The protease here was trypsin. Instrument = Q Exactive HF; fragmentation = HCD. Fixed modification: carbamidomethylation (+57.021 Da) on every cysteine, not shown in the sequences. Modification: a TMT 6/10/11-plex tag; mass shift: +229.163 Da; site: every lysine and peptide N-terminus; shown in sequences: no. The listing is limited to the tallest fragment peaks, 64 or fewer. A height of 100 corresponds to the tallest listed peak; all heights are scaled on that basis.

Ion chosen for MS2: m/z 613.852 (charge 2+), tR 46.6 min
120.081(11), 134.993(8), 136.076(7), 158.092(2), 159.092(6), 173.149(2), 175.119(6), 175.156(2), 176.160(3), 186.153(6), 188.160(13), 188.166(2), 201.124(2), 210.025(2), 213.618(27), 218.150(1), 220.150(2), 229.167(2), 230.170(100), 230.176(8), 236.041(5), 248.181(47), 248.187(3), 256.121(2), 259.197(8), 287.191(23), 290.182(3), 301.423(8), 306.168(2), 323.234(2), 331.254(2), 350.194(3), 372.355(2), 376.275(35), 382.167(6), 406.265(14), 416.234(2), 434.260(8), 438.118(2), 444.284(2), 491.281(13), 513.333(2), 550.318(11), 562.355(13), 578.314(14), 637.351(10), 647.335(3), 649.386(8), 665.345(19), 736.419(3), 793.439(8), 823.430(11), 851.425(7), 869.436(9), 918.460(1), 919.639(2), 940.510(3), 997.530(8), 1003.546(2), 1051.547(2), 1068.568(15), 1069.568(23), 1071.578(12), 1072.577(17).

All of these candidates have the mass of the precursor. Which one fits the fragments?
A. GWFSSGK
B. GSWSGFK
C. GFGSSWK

C; GFGSSWK. How many b and y ions does each candidate match? 4 for A, 5 for B and 12 for C.

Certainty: very strong, 99%
Fragment annotation: Imm-F 120.08, Imm-W 159.09, intact tag 230.17, a1 259.20, b1 287.19, y1 376.28, a2 406.27, b2 434.26, b3 491.28, a4 550.32, y2 562.36, b4 578.31, a5 637.35, b5-H2O 647.34, y3 649.39, b5 665.35, y4 736.42, y5 793.44, a6 823.43, b6 851.43, y6 940.51